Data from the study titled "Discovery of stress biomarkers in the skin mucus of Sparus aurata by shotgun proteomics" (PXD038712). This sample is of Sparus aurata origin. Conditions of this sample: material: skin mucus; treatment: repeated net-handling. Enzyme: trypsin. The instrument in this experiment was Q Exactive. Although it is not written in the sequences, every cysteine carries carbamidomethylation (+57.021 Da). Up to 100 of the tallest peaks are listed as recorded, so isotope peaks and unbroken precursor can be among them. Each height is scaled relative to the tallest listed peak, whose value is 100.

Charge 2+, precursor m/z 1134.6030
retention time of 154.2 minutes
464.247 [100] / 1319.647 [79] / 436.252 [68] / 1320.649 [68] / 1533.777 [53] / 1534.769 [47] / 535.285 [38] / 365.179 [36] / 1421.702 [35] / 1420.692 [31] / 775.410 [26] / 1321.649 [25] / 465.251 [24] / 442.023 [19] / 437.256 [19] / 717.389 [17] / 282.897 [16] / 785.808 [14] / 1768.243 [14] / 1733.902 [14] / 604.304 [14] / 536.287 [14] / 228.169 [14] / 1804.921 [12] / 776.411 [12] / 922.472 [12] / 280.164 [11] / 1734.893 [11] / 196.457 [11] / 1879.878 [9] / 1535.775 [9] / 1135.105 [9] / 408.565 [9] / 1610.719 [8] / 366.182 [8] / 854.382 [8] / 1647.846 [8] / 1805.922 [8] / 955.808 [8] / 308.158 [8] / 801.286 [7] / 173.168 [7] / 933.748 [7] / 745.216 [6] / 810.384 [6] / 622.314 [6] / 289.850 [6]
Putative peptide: [-17.0265]-QPVGVASIITPWNFPSAMITR
How sure: 90%
Modified residues: cyclisation to pyroglutamate on the N-terminus | Formula: C105H162N26O28S | Monoisotopic mass: 2267.1773 Da | Precursor error: +6.3 ppm | Cleavages seen: 10 of 20 | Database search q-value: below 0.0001 | Species: Sparus aurata | Neutral mass: 2267.191 Da
Peaks accounted for: 464.25: b5; 1319.65: y11; 436.25: a5; 1320.65: y11 isotope; 1533.78: y13; 1534.77: y13 isotope; 535.29: b6; 365.18: b4; 1421.70: y12 isotope; 1420.69: y12; 775.41: y7; 1321.65: y11 2nd isotope; 465.25: b5 isotope; 437.26: a5 isotope; 717.39: b8-H2O; 1733.90: y15; 604.30: b7-H2O; 536.29: b6 isotope; 1804.92: y16; 776.41: y7 isotope; 922.47: y8; 280.16: a3; 1734.89: y15 isotope; 1535.78: y13 2nd isotope; 366.18: b4 isotope; 1805.92: y16 isotope; 308.16: b3; 622.31: b7